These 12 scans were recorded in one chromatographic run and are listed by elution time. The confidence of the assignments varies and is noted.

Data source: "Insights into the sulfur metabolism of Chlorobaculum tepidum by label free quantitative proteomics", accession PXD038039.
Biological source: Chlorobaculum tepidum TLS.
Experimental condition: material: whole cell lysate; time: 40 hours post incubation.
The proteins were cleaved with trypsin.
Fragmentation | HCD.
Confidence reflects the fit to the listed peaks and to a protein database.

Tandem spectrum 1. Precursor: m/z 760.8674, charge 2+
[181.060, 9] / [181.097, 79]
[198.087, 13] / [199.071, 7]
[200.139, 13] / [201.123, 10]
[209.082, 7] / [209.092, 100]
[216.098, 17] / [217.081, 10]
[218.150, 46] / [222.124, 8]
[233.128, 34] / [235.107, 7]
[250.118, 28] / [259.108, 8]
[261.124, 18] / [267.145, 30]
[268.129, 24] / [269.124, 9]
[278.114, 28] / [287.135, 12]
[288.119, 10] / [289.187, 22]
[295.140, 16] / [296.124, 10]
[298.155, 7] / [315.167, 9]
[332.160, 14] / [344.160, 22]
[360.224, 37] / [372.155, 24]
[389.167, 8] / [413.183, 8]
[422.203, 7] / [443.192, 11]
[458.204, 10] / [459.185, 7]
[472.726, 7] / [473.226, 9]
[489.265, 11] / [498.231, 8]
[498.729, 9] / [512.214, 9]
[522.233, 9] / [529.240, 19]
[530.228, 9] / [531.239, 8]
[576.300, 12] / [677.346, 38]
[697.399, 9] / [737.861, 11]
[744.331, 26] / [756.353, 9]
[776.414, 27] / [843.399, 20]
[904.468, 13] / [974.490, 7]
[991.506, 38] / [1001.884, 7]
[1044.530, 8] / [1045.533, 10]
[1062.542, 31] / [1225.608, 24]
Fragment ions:
- 218.150: y2
- 289.187: y3
- 360.224: y4
- 489.265: y5
- 576.300: y6
- 677.346: y7
- 776.414: y8
- 904.468: y9
- 991.506: y10
- 1062.542: y11
- 1225.608: y12
- 199.071: b2
- 296.124: b3
- 459.185: b4
- 530.228: b5
- 200.139: y2-H2O
- 201.123: y2-NH3
- 1044.530: y11-H2O
- 181.060: b2-H2O
- 278.114: b3-H2O
- 512.214: b5-H2O
- 268.129: a3
- 269.124: int. ASQ-H2O
- 287.135: int. ASQ
- 288.119: int. SEA
- 315.167: int. SQV
- 332.160: int. PYA
- 389.167: int. TSEA
Top hit: N(-nh3)TPYASQVTSEAAAK
Assignment confidence: uncertain, 50%
Runners-up: other - uncertain, 50%

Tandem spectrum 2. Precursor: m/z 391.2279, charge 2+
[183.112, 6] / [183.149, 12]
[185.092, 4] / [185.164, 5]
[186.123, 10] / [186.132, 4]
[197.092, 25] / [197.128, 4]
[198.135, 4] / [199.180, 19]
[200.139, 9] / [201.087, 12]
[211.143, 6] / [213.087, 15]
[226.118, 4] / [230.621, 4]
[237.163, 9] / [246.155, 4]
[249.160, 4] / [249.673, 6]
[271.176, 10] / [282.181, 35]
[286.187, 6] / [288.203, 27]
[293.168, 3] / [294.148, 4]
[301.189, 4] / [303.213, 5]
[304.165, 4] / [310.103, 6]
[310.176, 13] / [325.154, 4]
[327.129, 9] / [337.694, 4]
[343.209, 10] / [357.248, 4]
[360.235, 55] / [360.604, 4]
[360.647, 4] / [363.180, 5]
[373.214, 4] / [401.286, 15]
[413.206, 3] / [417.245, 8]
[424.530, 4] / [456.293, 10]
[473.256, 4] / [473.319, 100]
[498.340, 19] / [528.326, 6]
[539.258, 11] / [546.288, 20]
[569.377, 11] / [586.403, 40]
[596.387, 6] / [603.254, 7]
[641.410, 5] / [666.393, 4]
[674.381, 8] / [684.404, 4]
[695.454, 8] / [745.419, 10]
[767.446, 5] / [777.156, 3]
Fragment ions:
- 288.203: y2
- 401.286: y3
- 498.340: y4
- 249.673: y4²⁺
- 569.377: y5
- 684.404: y6
- 213.087: b2
- 271.176: y2-NH3
- 666.393: y6-H2O
- 185.092: a2
Top hit: PDAPIIR
Assignment confidence: probable, 90%
Elemental formula: C35H60N10O10 | Mass error: -10.4 ppm | Explained intensity: 17% | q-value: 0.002

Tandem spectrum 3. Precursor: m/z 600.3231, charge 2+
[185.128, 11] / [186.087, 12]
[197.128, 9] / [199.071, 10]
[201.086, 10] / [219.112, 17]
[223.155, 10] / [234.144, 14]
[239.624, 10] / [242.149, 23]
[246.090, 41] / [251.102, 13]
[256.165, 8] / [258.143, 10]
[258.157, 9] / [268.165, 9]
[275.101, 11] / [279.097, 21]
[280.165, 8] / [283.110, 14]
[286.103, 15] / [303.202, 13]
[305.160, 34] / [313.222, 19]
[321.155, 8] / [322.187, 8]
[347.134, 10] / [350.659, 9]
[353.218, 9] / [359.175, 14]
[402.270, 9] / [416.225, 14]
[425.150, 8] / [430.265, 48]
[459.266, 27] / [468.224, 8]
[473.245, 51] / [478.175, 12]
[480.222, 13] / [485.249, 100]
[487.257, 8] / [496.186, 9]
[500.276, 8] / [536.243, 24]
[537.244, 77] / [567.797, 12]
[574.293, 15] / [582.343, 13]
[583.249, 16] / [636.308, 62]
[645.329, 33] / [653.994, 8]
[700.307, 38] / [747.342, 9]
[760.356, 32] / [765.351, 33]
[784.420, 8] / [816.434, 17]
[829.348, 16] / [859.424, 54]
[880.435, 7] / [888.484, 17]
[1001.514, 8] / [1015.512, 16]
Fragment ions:
- 459.266: y4
- 574.293: y5
- 645.329: y6
- 760.356: y7
- 859.424: y8
- 1015.512: y10
- 185.128: b2
- 242.149: b3
Top hit: ALGVVDAN(deam)GQVR
Assignment confidence: secure, 99%
Elemental formula: C50H86N16O18 | Mass error: +0.9 ppm | Explained intensity: 17% | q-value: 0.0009

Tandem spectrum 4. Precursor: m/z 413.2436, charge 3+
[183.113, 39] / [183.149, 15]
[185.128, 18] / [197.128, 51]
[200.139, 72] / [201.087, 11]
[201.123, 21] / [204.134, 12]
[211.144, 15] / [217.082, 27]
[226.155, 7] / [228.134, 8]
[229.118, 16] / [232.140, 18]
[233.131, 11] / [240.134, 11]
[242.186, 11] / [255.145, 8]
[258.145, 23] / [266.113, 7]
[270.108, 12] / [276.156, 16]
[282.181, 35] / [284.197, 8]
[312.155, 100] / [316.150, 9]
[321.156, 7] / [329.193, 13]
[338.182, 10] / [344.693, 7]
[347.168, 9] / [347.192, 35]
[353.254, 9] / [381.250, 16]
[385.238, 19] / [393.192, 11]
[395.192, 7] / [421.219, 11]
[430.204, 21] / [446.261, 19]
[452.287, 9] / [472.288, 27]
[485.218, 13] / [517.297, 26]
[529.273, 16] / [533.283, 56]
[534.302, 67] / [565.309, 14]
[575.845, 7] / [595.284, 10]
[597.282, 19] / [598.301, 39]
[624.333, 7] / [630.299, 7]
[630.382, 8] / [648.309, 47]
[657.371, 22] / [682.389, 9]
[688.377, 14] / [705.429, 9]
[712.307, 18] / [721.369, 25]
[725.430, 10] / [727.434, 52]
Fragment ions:
- 276.156: y2
- 347.192: y3
- 446.261: y4
- 517.297: y5
- 630.382: y6
- 727.434: y7
- 575.845: y11²⁺
- 270.108: b3
- 258.145: y2-H2O
Top hit: SQ(-nh3)ALKPLAVAEK
Assignment confidence: favoured, 70%
Runners-up: other - outside chance, 30%

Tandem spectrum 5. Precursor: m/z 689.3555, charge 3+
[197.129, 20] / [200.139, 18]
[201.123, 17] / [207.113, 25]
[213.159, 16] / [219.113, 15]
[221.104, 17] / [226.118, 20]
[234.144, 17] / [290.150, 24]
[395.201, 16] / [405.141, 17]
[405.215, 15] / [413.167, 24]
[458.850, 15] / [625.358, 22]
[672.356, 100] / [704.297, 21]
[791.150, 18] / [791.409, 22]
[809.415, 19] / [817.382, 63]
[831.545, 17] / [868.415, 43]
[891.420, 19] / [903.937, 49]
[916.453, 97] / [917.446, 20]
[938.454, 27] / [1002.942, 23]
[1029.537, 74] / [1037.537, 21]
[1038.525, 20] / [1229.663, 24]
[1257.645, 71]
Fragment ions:
- 672.356: y6
- 809.415: y7
- 405.215: y7²⁺
- 938.454: y8
- 1037.537: y9
- 704.297: b6
- 817.382: b7
- 916.453: b8
- 1029.537: b9
- 1257.645: b11
- 868.415: b15²⁺
- 903.937: b16²⁺
- 791.409: y7-H2O
- 213.159: int. LV
- 413.167: int. PDEA
Top hit: YGDRPDLVLVEHPDEALK
Assignment confidence: secure, 99%
Elemental formula: C92H144N24O30 | Mass error: -1.6 ppm | Explained intensity: 63% | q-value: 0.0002

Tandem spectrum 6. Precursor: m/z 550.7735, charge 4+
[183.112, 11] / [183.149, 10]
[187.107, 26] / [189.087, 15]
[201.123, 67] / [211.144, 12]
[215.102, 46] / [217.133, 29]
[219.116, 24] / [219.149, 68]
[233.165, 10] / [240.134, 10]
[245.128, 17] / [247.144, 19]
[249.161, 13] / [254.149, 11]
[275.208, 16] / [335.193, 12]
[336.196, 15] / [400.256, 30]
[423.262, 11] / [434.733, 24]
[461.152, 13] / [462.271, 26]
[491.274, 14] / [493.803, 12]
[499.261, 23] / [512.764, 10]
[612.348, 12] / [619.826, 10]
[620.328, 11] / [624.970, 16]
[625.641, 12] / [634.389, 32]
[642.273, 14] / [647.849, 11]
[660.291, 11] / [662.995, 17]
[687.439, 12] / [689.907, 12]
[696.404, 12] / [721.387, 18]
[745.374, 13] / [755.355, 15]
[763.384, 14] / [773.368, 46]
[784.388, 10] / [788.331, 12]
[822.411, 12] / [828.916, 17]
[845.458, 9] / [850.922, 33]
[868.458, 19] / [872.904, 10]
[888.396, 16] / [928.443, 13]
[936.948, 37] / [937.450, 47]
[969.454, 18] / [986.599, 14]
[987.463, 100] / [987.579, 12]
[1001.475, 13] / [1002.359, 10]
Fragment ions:
- 400.256: y4
- 828.916: y15²⁺
- 936.948: y17²⁺
- 624.970: y17³⁺
- 215.102: b2
- 788.331: b7
- 987.463: b9
- 928.443: y17-NH3²⁺
- 969.454: b9-H2O
- 187.107: a2
- 254.149: int. PGV
- 461.152: int. SEDE
- 937.450: y17²⁺ iso1
Top hit: VDISEDEKAIYLSADIPGVK with a calcium ion in place of two protons (+37.947 Da) (unlocalised)
Assignment confidence: uncertain, 40%
Runners-up: other - uncertain, 60%

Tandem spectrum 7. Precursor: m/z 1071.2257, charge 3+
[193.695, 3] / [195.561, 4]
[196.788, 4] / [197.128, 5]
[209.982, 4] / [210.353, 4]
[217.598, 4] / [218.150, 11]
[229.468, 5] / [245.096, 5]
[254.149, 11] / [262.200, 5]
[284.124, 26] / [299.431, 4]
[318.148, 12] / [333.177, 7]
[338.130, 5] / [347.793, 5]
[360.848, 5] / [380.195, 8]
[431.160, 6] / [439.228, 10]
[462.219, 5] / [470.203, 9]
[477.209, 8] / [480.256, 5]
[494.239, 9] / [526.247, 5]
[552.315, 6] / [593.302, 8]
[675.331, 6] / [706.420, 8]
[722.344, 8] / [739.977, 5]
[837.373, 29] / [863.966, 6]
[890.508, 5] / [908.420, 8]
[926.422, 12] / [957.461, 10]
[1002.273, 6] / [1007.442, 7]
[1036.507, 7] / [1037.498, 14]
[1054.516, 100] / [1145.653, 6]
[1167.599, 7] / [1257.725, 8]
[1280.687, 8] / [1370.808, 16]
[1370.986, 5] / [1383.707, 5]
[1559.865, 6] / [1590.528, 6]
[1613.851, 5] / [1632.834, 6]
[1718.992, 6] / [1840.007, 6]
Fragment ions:
- 218.150: y2
- 333.177: y3
- 462.219: y4
- 675.331: y6
- 957.461: y9
- 1054.516: y10
- 1167.599: y11
- 1280.687: y12
- 318.148: b3
- 1036.507: y10-H2O
- 1037.498: y10-NH3
- 254.149: b3-CH4SO
- 284.124: int. PAD
- 380.195: int. PPAN
- 431.160: int. M(ox)PAD
- 439.228: int. PNNL
- 470.203: int. PADW
- 480.256: int. KDHV
- 494.239: int. PPANN
- 552.315: int. PNNLL
- 593.302: int. PPANNV
Top hit: VAM(ox)PADWPNNLLIKDHVIIPPANNVEDAK as its M+1 isotope
Assignment confidence: probable, 85%
Runners-up: other - outside chance, 15%
Elemental formula: C144H228N38O43S | Explained intensity: 54% | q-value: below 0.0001

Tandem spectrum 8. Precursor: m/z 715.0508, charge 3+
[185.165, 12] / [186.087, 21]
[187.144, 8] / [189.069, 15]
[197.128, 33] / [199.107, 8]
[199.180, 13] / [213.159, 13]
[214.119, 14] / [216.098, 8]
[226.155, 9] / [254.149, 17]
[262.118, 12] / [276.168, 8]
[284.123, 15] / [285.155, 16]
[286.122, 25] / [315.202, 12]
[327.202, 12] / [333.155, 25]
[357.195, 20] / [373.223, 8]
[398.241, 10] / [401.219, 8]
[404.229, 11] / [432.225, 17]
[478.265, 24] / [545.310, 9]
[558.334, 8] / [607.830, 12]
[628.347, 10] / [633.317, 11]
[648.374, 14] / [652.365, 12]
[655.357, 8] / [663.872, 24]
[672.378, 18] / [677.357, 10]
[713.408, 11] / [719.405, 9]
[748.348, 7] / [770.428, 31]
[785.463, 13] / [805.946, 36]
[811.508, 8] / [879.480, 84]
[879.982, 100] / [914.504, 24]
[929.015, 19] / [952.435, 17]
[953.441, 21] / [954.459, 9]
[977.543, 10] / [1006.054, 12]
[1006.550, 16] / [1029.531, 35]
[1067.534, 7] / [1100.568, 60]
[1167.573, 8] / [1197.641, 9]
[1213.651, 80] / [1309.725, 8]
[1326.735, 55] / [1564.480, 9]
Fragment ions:
- 315.202: y3
- 558.334: y5
- 672.378: y6
- 785.463: y7
- 914.504: y8
- 1029.531: y9
- 1100.568: y10
- 1213.651: y11
- 1326.735: y12
- 663.872: y12²⁺
- 713.408: y13²⁺
- 770.428: y14²⁺
- 805.946: y15²⁺
- 879.480: y16²⁺
- 929.015: y17²⁺
- 977.543: y18²⁺
- 1006.054: y19²⁺
- 189.069: b2
- 286.122: b3
- 655.357: y6-NH3
- 185.165: int. VI-CO
- 186.087: int. AN
- 197.128: int. PV
- 213.159: int. VI
- 214.119: int. NV
- 254.149: int. GPV
- 285.155: int. ANV
- 327.202: int. NVI
- 333.155: int. FAN
- 398.241: int. ANVI
- 401.219: int. GPVF
- 432.225: int. VFAN
- 628.347: int. PVFANV
- 879.982: y16²⁺ iso1
- 1006.550: y19²⁺ iso1
Top hit: MGPVFANVILADEINRSPAK as its M+1 isotope
Assignment confidence: secure, 99%
Elemental formula: C95H156N26O28S | Explained intensity: 74% | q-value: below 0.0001

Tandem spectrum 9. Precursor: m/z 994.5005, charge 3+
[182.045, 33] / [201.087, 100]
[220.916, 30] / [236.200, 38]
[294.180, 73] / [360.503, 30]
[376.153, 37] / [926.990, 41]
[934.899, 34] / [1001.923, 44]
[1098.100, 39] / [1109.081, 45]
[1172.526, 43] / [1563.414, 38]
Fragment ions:
- 294.180: y2
- 1109.081: y21²⁺
- 201.087: b2
- 376.153: int. IDM(ox)
Top hit: AEIDM(ox)STVEPEGERLSAEGTVGVISLFK as its M+1 isotope
Assignment confidence: uncertain, 60%
Runners-up: other - uncertain, 40%

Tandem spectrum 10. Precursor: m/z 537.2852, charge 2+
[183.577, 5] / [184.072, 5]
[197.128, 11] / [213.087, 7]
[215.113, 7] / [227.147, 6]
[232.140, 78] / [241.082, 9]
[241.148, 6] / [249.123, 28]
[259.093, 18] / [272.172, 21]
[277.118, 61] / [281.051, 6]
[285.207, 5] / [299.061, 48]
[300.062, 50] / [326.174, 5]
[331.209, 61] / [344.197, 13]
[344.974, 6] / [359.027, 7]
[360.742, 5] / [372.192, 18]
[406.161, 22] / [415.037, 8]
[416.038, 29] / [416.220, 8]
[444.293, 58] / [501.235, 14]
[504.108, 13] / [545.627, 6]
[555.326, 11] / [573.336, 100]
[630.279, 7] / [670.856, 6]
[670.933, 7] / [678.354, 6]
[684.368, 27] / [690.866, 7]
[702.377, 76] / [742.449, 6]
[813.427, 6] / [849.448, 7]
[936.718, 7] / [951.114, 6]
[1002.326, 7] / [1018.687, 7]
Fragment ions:
- 232.140: y2
- 331.209: y3
- 444.293: y4
- 573.336: y5
- 702.377: y6
- 849.448: y7
- 372.192: b3
- 501.235: b4
- 630.279: b5
- 215.113: y2-NH3
- 555.326: y5-H2O
- 684.368: y6-H2O
- 416.220: y7-H2O²⁺
- 197.128: a2
- 344.197: a3
- 241.082: int. EE-H2O
- 249.123: int. FE-CO
- 259.093: int. EE
- 277.118: int. FE
- 406.161: int. FEE
Top hit: (pyro)-ELFEEIVGR
Assignment confidence: favoured, 75%
Runners-up: other - outside chance, 25%

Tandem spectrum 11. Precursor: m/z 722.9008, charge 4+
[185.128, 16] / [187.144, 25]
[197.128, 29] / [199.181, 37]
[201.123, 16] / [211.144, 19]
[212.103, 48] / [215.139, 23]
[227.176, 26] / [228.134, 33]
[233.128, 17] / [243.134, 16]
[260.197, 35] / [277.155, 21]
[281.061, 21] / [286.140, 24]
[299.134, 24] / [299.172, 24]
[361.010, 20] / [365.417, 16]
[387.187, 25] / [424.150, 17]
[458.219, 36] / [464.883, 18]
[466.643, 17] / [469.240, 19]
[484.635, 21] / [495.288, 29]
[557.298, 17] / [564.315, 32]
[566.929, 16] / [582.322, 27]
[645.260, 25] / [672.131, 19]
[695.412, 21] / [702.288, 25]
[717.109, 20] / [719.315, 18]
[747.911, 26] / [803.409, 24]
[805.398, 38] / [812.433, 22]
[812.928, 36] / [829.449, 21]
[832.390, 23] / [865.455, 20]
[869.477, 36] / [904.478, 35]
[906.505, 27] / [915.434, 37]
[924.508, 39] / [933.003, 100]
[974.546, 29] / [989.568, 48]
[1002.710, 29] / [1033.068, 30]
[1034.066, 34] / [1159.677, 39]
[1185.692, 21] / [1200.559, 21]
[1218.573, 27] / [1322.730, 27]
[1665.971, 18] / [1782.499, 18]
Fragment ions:
- 260.197: y2
- 187.144: y3²⁺
- 974.546: y8
- 1159.677: y10
- 1322.730: y11
- 747.911: y13²⁺
- 812.433: y14²⁺
- 904.478: y16²⁺
- 933.003: y17²⁺
- 1033.068: y19²⁺
- 906.505: y25³⁺
- 469.240: b5
- 582.322: b6
- 695.412: b7
- 924.508: b9
- 564.315: b6-H2O
- 228.134: int. VGA
- 299.134: int. PNS
- 812.928: y14²⁺ iso1
Top hit: IGPNSIIQTVGALETAYGKNETEKLLK as its M+1 isotope
Assignment confidence: secure, 99%
Elemental formula: C128H215N33O42 | Explained intensity: 36% | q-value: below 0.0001

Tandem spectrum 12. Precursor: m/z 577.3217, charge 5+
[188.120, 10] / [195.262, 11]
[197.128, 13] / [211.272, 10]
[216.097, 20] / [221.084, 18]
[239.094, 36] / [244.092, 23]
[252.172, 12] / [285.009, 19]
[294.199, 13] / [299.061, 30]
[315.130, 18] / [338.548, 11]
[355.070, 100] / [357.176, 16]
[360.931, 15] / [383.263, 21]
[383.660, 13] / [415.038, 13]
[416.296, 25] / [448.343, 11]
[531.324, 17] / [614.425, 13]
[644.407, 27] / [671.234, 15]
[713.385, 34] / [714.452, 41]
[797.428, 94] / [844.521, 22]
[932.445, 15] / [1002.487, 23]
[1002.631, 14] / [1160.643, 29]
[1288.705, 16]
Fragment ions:
- 416.296: y3
- 531.324: y4
- 644.407: y5
- 844.521: y7
- 1160.643: y10
- 713.385: y12²⁺
- 714.452: b6
- 315.130: int. ANE
- 357.176: int. NEL
Top hit: YKLLPVFANELPAHQGMQSLIDKIR as its M+1 isotope
Assignment confidence: probable, 90%
Elemental formula: C132H213N35O35S | Explained intensity: 28% | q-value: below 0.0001